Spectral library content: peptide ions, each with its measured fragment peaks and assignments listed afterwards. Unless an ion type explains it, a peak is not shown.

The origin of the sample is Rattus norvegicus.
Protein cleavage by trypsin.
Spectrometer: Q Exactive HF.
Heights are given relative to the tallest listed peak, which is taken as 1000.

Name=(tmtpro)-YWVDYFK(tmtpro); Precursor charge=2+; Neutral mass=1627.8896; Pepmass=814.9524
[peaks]
1628.899 (1000) [precursor+]
868.452 (905) [b4+]
468.278 (773) [b1+]
761.452 (649) [y3+]
654.357 (504) [b2+]
876.478 (481) [y4+]
451.320 (442) [y1+]
598.388 (373) [y2+]
753.425 (350) [b3+]
1031.515 (342) [b5+]
1161.626 (340) [y6+]
305.214 (299) [cleaved tag]
440.283 (292) [a1+]
975.547 (276) [y5+]
1178.584 (208) [b6+]
626.362 (172) [a2+]
1003.520 (118) [a5+]
725.430 (107) [a3+]
1150.589 (86) [a6+]
136.076 (66) [imm Y]
120.081 (55) [imm F]
159.092 (47) [imm W]
401.182 (32) [int WVD]
805.947 (27) [precursor-H2O++]
258.160 (18) [int WV-CO]
564.246 (17) [int WVDY]
1143.617 (14) [y6-H2O+]
378.166 (14) [int VDY]
286.155 (13) [int WV]
How sure: 99%